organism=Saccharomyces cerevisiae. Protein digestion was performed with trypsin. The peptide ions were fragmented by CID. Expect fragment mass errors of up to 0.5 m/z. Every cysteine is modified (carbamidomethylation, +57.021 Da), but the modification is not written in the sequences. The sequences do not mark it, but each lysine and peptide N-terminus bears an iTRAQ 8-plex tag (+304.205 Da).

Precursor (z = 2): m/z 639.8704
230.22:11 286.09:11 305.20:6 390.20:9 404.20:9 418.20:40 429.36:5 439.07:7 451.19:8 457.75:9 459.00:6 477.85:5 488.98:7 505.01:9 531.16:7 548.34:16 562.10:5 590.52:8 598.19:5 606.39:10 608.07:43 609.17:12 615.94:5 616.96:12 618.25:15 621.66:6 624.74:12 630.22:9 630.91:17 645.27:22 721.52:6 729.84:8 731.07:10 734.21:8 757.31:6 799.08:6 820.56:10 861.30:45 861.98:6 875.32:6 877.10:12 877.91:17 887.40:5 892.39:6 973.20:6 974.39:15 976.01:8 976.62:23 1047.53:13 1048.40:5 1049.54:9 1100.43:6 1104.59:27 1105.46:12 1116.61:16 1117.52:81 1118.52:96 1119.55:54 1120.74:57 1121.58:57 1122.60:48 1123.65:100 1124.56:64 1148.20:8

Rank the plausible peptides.
ISESVGVQR
Confidence: confident
Also possible: nothing close

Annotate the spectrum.
ion	m/z
y_4^2	230.22
y_6	645.27
y_8	861.30
b_1	418.20
b_4	721.52
b_5	820.56
b_7	976.62
b_8	1104.59
y_2-NH3	286.09
y_7-NH3	757.31
a_1	390.20
a_3	606.39
parent-H2O^2	630.91
b_8+i	1105.46